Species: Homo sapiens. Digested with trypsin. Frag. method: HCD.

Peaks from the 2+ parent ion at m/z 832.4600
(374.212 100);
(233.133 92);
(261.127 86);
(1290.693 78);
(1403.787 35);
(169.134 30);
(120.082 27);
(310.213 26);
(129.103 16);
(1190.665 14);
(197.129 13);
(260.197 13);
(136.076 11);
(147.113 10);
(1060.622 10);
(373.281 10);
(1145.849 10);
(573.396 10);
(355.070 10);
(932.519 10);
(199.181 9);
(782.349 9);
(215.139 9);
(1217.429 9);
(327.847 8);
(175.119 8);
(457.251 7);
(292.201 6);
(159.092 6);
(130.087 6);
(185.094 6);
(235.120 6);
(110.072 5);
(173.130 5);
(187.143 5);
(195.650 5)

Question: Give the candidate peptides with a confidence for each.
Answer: M(+15.99)LITEENLMSIIIK (99%)

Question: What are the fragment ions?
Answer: 147.113 y1; 260.197 y2; 373.281 y3; 573.396 y5; 1060.622 y9; 1290.693 y11; 1403.787 y12; 261.127 b2; 374.212 b3; 129.103 y1-H2O; 130.087 y1-NH3; 197.129 b2-CH4SO; 310.213 b3-CH4SO; 457.251 b4-H2O; 233.133 a2; 187.143 int IT-CO; 215.139 int IT

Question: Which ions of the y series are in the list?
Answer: y1, y2, y3, y5, y9, y11 and y12.